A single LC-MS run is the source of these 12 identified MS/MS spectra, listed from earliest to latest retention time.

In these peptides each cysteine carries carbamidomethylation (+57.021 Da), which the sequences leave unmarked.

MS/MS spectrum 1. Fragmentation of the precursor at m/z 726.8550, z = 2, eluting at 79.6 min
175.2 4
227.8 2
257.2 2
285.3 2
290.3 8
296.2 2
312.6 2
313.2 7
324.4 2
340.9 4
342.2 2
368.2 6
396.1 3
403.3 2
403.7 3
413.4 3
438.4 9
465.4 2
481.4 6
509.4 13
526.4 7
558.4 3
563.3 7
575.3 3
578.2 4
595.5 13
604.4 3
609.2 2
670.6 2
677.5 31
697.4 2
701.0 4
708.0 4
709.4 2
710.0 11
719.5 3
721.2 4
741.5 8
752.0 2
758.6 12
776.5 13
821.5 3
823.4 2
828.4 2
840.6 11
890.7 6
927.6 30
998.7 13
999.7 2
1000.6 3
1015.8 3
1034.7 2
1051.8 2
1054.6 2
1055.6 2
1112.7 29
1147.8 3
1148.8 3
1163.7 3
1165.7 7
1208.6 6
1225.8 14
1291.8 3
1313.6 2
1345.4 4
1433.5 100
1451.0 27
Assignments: y(1) +R at 175.2; y(2) +D at 290.3; y(3) +I at 403.3; y(4) +C at 563.3; y(5) +N at 677.5; y(6) +Y at 840.6; y(7) +S at 927.6; y(8) +A at 998.7; y(9) +N at 1112.7; y(10) +I at 1225.8; b(6) at 526.4; b(8) +SY at 776.5; b(9) +N at 890.7; b(11) +CI at 1163.7; y(10)-NH3 at 1208.6; b(5)-NH3 at 438.4; b(6)-NH3 at 509.4; b(7)-H2O at 595.5; b(8)-H2O at 758.6; y(8) isotope at 999.7
Assignment: GGLINASYNCIDR
Certainty: 98%

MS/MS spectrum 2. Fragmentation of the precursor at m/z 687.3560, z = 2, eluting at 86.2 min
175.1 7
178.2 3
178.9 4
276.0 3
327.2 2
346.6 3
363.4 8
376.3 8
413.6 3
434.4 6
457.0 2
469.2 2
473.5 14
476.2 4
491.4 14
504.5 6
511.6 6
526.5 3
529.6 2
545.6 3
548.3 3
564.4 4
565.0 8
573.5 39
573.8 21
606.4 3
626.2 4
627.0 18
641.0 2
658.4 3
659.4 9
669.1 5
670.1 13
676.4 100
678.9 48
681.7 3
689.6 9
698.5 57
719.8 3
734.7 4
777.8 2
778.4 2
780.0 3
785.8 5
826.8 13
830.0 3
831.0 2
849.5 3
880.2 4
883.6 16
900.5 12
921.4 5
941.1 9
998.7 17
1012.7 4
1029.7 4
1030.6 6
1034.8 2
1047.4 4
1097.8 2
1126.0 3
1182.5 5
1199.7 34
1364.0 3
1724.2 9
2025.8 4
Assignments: y(1) +R at 175.1; y(4) +QGI at 473.5; y(6) +PQ at 698.5; y(7) +Q at 826.8; y(8) +G at 883.6; y(9) +D at 998.7; y(10)++ +F at 573.5; b(3) +DIF at 376.3; b(4) +D at 491.4; b(5) +G at 548.3; b(6) +Q at 676.4; b(9) +PQQ at 1029.7; b(11) +GI at 1199.7; y(3)-H2O at 327.2; y(10)-H2O++ at 564.4; b(6)-H2O at 658.4; b(6)-NH3 at 659.4
Assignment: DIFDGQPQQGIR
Certainty: 99%

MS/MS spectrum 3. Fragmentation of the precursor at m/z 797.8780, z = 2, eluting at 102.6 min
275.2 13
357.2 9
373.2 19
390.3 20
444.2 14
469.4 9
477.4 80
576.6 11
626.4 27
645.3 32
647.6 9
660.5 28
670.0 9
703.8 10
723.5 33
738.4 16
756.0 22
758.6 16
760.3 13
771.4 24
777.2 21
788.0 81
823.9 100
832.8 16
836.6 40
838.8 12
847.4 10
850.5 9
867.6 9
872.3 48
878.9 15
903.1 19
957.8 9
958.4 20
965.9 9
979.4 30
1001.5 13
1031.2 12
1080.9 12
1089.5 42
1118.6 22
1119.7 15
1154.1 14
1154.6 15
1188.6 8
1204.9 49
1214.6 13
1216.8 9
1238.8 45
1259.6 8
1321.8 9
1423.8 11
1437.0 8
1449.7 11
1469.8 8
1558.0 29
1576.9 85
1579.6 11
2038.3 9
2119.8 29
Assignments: y(3) +GAK at 275.2; y(4) +D at 390.3; y(5) +S at 477.4; y(7) +FV at 723.5; y(8) +I at 836.6; y(12) at 1238.8; b(4) at 357.2; b(5) +S at 444.2; b(11) at 1118.6; y(4)-NH3 at 373.2; b(10)-H2O at 1001.5; b(12)-NH3 at 1188.6; y(6) or y(11)++ at 576.6; b(11) isotope at 1119.7
Assignment: GADISADEIFVSDGAK
Certainty: 99%

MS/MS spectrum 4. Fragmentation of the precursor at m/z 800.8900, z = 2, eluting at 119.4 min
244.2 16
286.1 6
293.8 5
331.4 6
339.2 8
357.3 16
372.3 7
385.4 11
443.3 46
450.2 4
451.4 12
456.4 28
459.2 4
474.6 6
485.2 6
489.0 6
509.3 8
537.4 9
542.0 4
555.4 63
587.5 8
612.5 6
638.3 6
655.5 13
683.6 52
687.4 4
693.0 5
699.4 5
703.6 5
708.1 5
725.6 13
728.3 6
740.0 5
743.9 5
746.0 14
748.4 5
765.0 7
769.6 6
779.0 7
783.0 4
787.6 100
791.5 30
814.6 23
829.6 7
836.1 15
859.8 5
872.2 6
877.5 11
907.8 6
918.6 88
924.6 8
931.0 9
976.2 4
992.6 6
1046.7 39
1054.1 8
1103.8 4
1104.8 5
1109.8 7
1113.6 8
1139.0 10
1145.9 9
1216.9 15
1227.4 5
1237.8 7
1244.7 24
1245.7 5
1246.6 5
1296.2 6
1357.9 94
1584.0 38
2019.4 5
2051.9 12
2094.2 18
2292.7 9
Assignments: y(2) +PK at 244.2; y(7) at 787.6; y(8) +M at 918.6; y(9) +Q at 1046.7; y(10) +V at 1145.9; y(11) +A at 1216.9; y(13)++ +VV at 708.1; b(4) at 385.4; b(5) +A at 456.4; b(6) +V at 555.4; b(7) +Q at 683.6; b(8) +M at 814.6; b(11) +PDS at 1113.6; b(12) +M at 1244.7; b(13) +L at 1357.9; y(7)-H2O at 769.6; b(6)-H2O at 537.4; a(7) at 655.5; y(3) or a(4) at 357.3; precursor-H2O++ at 791.5; b(12) isotope at 1245.7
Assignment: GEVVAVQMPDSMLPK
Certainty: 99%

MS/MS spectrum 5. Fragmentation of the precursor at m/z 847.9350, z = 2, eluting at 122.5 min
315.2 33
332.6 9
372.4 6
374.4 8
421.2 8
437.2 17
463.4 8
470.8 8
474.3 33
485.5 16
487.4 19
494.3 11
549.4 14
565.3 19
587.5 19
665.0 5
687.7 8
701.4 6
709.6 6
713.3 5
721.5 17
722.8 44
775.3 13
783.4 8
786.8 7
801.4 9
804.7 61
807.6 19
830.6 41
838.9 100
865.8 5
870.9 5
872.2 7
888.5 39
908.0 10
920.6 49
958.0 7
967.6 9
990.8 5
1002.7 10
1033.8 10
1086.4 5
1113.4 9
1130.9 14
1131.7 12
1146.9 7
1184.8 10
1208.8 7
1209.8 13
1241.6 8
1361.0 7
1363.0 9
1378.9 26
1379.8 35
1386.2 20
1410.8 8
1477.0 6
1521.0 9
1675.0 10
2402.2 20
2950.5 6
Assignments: y(3) +FDR at 437.2; y(4) +G at 494.3; y(5) +A at 565.3; y(7) +NQ at 807.6; y(8) +L at 920.6; y(9) +I at 1033.8; y(10) +L at 1146.9; b(4) at 421.2; b(5) +Q at 549.4; b(7) +LI at 775.3; b(8) +L at 888.5; b(9) +N at 1002.7; b(10) +Q at 1130.9; b(14) at 1521.0; b(10)-NH3 at 1113.4; b(11)-NH3 at 1184.8; b(12)-NH3 at 1241.6; precursor-H2O++ at 838.9; b(10) isotope at 1131.7
Assignment: GYEAQLILNQAGFDR
Certainty: 99%

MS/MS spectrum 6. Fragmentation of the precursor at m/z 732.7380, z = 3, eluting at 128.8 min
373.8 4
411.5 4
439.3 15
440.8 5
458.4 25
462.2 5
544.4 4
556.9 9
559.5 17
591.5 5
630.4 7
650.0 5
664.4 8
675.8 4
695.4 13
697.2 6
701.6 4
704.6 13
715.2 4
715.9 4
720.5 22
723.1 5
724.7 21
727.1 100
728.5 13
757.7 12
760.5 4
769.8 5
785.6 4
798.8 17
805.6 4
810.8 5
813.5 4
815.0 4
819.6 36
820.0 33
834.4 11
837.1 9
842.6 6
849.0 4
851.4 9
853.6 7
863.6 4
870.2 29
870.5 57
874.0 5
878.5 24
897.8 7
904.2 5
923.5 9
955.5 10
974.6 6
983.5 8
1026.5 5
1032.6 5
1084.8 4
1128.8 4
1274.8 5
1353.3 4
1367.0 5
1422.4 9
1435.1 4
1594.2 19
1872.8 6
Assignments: y(4) at 458.4; y(5) +T at 559.5; y(6) +A at 630.4; y(11)++ at 556.9; y(13)++ +SQ at 664.4; y(15)++ +GE at 757.7; b(4) at 439.3; b(10) at 1084.8; b(11)++ +P at 591.5; b(16)++ at 819.6; b(17)++ +T at 870.5; b(19)++ +PE at 983.5; b(16)-H2O++ at 810.8; a(4) at 411.5
Assignment: IIVIPFGESQPVATNATPEGR
Certainty: 90%

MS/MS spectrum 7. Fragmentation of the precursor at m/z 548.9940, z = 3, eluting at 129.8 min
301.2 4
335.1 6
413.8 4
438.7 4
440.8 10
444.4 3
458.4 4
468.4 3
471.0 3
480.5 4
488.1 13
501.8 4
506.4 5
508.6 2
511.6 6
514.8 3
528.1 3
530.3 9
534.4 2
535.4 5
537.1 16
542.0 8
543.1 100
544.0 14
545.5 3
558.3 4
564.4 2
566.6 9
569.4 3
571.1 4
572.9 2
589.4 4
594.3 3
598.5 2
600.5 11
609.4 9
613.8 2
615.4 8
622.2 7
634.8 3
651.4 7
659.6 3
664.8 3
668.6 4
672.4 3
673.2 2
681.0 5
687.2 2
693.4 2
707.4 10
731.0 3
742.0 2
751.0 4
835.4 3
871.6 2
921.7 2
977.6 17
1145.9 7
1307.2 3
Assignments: y(4) at 458.4; y(6) +PL at 668.6; y(13)++ at 731.0; b(9) at 977.6
Assignment: ALQTEYVATPLGIIR
Certainty: 90%

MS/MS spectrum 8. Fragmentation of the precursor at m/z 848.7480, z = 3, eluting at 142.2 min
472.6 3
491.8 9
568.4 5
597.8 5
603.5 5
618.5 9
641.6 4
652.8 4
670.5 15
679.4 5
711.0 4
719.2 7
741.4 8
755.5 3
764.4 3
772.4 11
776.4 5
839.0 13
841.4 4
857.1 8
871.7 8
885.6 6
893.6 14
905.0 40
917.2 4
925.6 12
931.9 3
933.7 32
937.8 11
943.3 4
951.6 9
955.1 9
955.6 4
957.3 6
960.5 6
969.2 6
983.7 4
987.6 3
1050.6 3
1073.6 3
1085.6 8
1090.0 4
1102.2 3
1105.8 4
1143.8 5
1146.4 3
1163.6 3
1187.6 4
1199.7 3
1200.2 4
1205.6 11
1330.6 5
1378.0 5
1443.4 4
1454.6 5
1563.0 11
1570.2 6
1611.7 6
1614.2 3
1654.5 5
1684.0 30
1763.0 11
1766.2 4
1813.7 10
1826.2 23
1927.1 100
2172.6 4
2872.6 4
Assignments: y(6) at 618.5; y(9) +TLT at 933.7; y(13)++ at 670.5; y(17)++ at 893.6; y(20)++ +EAC at 1073.6; b(11) at 1205.6; b(16)++ at 857.1; b(17) +L at 1826.2; b(18) +T at 1927.1; b(21)++ +GDA at 1085.6; b(23)++ +EV at 1199.7; b(11)-H2O at 1187.6; b(18)-H2O++ at 955.1; b(19)-H2O++ at 983.7
Assignment: TVVVEACEDTTPPVITLTGDAEVK
Certainty: 90%

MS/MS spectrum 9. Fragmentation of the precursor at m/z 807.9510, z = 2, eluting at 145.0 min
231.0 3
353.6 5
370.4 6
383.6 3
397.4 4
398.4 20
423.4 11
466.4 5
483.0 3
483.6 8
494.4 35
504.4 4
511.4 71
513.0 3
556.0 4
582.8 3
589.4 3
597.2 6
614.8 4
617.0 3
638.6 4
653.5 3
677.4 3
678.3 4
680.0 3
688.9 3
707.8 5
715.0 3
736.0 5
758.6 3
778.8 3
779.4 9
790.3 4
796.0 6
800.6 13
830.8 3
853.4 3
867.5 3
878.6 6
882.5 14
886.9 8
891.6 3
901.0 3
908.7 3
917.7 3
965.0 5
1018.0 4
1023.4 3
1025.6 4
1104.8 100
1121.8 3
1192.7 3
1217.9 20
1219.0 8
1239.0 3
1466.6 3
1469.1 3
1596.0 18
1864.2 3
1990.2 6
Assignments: y(3) +YLK at 423.4; y(4) +A at 494.4; y(7) +DAV at 779.4; y(8) +E at 908.7; y(9)++ +V at 504.4; y(10) +P at 1104.8; y(11) +I at 1217.9; b(4) at 398.4; b(5) +I at 511.4; b(11) at 1121.8; b(12) +A at 1192.7; y(8)-NH3 at 891.6; a(4) at 370.4; a(5) at 483.6; y(11) isotope at 1219.0
Assignment: LANVIPVEDAVAYLK
Certainty: 99%

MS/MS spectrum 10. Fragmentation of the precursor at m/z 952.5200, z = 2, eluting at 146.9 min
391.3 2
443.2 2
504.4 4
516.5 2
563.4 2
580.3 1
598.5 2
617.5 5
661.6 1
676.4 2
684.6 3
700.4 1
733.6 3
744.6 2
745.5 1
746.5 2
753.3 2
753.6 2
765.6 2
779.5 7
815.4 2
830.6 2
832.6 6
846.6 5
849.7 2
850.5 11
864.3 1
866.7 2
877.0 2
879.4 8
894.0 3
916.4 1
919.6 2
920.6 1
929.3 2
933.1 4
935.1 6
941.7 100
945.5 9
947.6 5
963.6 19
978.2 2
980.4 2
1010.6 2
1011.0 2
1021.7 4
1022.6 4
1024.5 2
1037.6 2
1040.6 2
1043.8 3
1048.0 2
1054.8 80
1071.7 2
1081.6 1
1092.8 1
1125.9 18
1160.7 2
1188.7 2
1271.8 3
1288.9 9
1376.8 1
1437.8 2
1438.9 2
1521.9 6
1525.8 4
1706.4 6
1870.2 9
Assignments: y(3) +TDR at 391.3; y(4) +L at 504.4; y(5) +L at 617.5; y(8) +PVQ at 941.7; y(9) +L at 1054.8; y(10) +A at 1125.9; y(11) +Y at 1288.9; b(8) at 779.5; b(9) +A at 850.5; b(10) +L at 963.6; y(11)-NH3 at 1271.8; b(9)-H2O at 832.6; b(10)-H2O at 945.5
Assignment: VVGADSSYALPVQLLTDR
Certainty: 99%

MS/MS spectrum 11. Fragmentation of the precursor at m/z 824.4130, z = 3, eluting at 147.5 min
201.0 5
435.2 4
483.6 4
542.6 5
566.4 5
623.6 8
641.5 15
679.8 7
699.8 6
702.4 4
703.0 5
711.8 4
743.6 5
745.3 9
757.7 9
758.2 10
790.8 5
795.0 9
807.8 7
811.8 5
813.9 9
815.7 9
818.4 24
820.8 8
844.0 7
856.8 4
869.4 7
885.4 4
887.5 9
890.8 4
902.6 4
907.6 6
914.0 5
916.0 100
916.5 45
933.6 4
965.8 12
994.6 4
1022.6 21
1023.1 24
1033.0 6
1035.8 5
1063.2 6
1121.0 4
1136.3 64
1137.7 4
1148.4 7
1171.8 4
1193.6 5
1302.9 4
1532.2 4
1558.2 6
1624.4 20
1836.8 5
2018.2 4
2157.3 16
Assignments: y(7) at 887.5; y(11) at 1302.9; y(12)++ +W at 745.3; y(14)++ +VV at 844.0; y(16)++ +GS at 916.0; y(17)++ +V at 965.8; y(18)++ +N at 1022.6; y(19) +L at 2157.3; y(20)++ +N at 1136.3; b(5) at 542.6; b(6) +V at 641.5; b(14)++ at 699.8; y(7)-H2O at 869.4; b(6)-H2O at 623.6; y(20)+++ or a(8) at 757.7; precursor-H2O+++ at 818.4
Assignment: TVNLNVGSVVWATGWEPYDAHR
Certainty: 90%

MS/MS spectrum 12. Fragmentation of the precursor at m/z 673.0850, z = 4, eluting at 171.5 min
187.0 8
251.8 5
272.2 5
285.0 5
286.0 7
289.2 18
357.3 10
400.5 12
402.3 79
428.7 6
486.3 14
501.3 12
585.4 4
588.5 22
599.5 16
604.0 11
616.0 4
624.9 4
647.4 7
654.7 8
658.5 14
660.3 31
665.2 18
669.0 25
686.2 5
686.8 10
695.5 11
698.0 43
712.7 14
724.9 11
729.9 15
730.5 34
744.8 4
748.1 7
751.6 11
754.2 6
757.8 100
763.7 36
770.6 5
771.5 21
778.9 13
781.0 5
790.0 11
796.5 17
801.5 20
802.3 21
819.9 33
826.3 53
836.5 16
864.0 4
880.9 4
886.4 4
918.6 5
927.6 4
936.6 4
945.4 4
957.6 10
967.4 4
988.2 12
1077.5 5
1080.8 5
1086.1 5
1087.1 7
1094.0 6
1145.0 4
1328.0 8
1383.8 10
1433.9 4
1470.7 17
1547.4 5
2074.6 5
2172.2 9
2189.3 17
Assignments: y(2) +NR at 289.2; y(3) +I at 402.3; y(4) +V at 501.3; y(5) +S at 588.5; y(11)++ at 624.9; y(17)+++ at 660.3; y(18)+++ +I at 698.0; b(4) at 357.3; b(5) +E at 486.3; b(15)++ at 836.5; b(17)++ +SL at 936.6; b(20) +TES at 2189.3; b(21)++ +V at 1145.0; y(2)-NH3 at 272.2; y(7)-NH3 at 801.5; y(22)-H2O+++ at 819.9; b(17)-H2O++ at 927.6; b(20)-NH3 at 2172.2; b(20)-H2O++ at 1086.1; b(6) or b(11)++ at 599.5; b(7) or b(13)-H2O++ at 712.7; y(21)+++ or y(14)-H2O++ at 802.3; precursor-H2O++++ at 669.0
Assignment: DVAAELIPIFKEDDDSLTESVINR
Certainty: 99%

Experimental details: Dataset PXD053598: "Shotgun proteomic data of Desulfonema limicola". Sampled organism(s): Desulfonema limicola str. Jadebusen. Proteogenomic study of substrate-dependent catabolic and regulatory networks in the sulfate-reducing family Desulfobacteraceae. This dataset covers shotgun proteomes (soluble fraction) of Desulfonema limicola grown anaerobically with different organic substrates, here butyrate and a fatty acid mix, in biological replicates. Proteolysis: trypsin. The experiment used Bruker Daltonics amaZon series as its mass spectrometer. Low-resolution MS/MS; allow 0.5 m/z on fragment masses.